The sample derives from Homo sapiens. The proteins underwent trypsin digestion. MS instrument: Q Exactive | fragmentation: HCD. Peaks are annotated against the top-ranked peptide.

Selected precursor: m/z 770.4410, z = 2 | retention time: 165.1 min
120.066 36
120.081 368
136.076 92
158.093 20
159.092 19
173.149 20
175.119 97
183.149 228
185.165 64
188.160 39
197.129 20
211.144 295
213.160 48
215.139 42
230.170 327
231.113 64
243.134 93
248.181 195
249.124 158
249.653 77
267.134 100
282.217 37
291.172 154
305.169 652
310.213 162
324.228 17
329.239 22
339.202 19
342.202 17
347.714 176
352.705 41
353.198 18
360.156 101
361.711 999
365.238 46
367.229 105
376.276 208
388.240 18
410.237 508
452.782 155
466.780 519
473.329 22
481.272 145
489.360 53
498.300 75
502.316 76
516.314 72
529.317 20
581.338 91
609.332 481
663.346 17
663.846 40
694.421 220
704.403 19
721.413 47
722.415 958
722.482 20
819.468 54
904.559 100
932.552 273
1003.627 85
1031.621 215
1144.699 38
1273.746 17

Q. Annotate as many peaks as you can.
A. y1 = 120.066; y2 = 267.134; y6 = 721.413; b1 = 367.229; b2 = 481.272; b3 = 609.332; b4 = 722.415; b5 = 819.468; b5²⁺ = 410.237; b6 = 932.552; b6²⁺ = 466.780; b7 = 1031.621; b7²⁺ = 516.314; b8 = 1144.699; b9 = 1273.746; y2-H2O = 249.124; b4-H2O = 704.403; a3 = 581.338; a4 = 694.421; a6 = 904.559; a7 = 1003.627; LP-CO internal = 183.149; LV-CO internal = 185.165; LP internal = 211.144; LV internal = 213.160; IE-CO internal = 215.139; IE internal = 243.134; PLV internal = 310.213; LPL internal = 324.228; QLP internal = 339.202; VIE internal = 342.202; F immonium = 120.081; whole tag = 230.170

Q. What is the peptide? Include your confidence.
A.
  (+229.16)-HNQLPLVIEFT, very strong

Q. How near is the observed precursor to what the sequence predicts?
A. The error is +1.0 ppm, given a calculated m/z of 770.4403.